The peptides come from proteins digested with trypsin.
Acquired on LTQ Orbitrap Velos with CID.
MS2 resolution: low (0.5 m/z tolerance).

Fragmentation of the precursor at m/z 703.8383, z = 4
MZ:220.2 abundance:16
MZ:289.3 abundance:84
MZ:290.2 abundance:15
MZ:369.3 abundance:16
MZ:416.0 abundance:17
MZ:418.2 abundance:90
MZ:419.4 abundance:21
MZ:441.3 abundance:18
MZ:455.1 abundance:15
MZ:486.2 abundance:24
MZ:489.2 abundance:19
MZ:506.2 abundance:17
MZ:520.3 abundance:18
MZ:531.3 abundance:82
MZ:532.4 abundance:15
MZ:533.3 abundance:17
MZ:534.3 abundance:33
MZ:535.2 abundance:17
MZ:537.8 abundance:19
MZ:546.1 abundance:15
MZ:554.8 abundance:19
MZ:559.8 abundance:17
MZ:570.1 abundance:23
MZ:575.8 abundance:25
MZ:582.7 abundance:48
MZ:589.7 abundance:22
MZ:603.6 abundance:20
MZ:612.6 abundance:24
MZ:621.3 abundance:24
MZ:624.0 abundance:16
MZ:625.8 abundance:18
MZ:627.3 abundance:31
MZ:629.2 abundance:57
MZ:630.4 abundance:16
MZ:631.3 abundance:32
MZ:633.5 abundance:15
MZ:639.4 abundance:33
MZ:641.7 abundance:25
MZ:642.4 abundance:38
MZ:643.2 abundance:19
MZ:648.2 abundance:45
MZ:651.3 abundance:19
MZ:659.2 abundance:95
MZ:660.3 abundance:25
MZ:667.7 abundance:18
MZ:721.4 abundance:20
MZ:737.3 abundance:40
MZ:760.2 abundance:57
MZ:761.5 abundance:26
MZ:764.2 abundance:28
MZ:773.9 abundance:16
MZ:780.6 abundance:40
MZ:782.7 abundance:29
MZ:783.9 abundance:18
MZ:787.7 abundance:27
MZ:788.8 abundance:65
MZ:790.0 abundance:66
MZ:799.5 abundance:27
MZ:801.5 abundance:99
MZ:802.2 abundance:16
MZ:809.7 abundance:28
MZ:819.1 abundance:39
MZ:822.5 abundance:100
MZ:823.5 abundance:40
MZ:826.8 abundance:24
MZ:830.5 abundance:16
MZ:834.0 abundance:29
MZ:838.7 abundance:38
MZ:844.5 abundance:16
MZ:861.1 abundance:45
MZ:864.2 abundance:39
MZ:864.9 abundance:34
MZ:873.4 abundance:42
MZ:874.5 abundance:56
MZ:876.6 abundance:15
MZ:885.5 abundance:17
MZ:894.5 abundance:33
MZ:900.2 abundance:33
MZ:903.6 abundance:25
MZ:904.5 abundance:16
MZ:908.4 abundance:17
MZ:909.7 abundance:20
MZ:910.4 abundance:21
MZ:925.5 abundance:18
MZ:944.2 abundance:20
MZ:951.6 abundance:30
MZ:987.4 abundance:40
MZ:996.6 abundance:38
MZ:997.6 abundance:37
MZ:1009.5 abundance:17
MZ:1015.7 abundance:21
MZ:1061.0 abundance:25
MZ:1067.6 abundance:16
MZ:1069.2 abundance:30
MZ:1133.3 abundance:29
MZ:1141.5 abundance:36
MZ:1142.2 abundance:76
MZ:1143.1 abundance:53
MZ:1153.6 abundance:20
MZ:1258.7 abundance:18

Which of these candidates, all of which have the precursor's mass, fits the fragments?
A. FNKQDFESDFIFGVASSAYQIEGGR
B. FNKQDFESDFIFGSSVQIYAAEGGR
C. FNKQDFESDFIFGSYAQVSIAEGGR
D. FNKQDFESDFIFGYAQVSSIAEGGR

Best fit: A

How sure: 99%
Matched peaks: 822.5 (y7); 659.2 (y6); 418.2 (y4); 289.3 (y3); 531.3 (y5); 788.8 (b13++); 760.2 (b12++); 648.2 (y13++); 873.4 (b15++); 823.5 (y7 iso1); 780.6 (b6); 996.6 (b8); 1141.5 (b20++); 951.6 (b17-H2O++); 660.3 (y6 iso1); 419.4 (y4 iso1); 721.4 (y14++); 1258.7 (b10); 1067.6 (y10); 532.4 (y5 iso1); 633.5 (b5)